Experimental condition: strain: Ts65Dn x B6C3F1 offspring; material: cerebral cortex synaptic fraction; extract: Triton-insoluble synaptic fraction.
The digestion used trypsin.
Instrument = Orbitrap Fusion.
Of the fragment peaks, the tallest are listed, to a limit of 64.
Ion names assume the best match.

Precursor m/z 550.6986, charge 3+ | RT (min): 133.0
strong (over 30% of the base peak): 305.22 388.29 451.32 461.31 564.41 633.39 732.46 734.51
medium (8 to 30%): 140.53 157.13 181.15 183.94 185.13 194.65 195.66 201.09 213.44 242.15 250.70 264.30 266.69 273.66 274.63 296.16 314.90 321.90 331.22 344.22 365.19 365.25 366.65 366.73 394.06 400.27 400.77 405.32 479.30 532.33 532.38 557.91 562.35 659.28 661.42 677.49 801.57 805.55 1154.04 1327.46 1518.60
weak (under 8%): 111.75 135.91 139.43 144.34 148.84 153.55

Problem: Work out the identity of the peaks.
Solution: y1 +K(+304.21) 451.32 | y2 +L 564.41 | y3 +L 677.49 | y4 +G 734.51 | y5 +A 805.55 | b2 +VK(+304.21) 532.38 | b2^2 266.69 | b3 +E 661.42 | b3^2 331.22 | b4 +A 732.46 | b4^2 366.73 | LAG internal 242.15 | K(+304.21)EA internal 633.39 | tag ion 305.22

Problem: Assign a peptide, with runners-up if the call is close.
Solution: {"VK(+304.21)EALAGLLK(+304.21)": "99%"}

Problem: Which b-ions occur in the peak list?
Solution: b2, b3 and b4.

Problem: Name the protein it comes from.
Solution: Microtubule-actin cross-linking factor 1, isoforms 1/2/3/4 (Macf1, Q9QXZ0), residues 4489 to 4498.

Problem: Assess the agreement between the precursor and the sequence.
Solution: That is an error of +0.2 ppm, since the calculated m/z is 550.6985.